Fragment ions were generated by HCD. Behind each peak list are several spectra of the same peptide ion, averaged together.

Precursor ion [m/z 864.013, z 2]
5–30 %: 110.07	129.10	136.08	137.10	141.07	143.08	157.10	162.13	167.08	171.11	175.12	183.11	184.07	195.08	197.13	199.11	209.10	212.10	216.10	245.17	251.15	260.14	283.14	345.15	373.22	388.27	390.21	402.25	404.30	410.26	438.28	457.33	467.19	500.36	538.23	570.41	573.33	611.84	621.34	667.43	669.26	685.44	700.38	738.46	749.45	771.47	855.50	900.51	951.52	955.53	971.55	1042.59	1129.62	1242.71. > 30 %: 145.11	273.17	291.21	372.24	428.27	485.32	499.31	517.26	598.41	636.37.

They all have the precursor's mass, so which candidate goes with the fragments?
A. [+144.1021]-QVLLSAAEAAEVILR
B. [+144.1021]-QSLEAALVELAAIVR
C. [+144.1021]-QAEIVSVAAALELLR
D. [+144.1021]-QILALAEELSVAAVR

[+144.1021]-QVLLSAAEAAEVILR, listed as A. Matched ions (b and y): 13 for A, 3 for B, 3 for C and 2 for D.

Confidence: 0.99
Fragment assignments:
y1	175.12
y4	500.36
y7	771.47
y8	900.51
y9	971.55
y10	1042.59
y11	1129.62
y12	1242.71
b1	273.17
b2	372.24
b3	485.32
b4	598.41
b5	685.44
b5-H2O	667.43
b6-H2O	738.46
a1	245.17
a3	457.33
a4	570.41
parent-NH3++	855.50
intact tag	145.11